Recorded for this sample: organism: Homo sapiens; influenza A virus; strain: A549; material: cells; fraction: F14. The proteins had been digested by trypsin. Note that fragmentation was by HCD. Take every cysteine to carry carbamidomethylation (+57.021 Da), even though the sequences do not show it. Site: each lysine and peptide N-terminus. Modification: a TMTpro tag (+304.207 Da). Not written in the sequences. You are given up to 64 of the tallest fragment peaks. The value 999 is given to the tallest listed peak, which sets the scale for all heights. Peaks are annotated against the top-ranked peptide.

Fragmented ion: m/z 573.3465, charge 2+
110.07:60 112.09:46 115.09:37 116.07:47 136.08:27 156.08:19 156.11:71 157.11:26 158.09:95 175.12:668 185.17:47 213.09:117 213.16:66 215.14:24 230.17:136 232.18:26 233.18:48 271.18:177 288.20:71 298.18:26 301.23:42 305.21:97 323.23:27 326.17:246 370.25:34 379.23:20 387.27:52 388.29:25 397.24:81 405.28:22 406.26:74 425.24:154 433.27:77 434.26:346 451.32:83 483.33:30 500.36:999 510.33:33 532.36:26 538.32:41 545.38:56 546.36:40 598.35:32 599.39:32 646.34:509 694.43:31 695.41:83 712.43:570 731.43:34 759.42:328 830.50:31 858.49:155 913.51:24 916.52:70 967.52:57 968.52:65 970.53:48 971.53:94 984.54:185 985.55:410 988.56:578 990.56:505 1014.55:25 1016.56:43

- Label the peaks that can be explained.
  y1 = 175.12 | y2 = 288.20 | y3 = 387.27 | y4 = 500.36 | y6 = 712.43 | b1 = 434.26 | b3 = 646.34 | b4 = 759.42 | b5 = 858.49 | y1-H2O = 157.11 | y1-NH3 = 158.09 | y2-NH3 = 271.18 | y3-NH3 = 370.25 | y4-NH3 = 483.33 | y6-H2O = 694.43 | y6-NH3 = 695.41 | a1 = 406.26 | a4 = 731.43 | a5 = 830.50 | int LV-CO = 185.17 | int PD = 213.09 | int LV = 213.16 | int PDL = 326.17 | int PDLV = 425.24 | int PDLVL = 538.32 | imm R-NH3 = 112.09 | tag ion = 305.21

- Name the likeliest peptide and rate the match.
  Q[+0.9840]PDLVLR - secure, 99%

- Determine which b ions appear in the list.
  b1, b3, b4 and b5.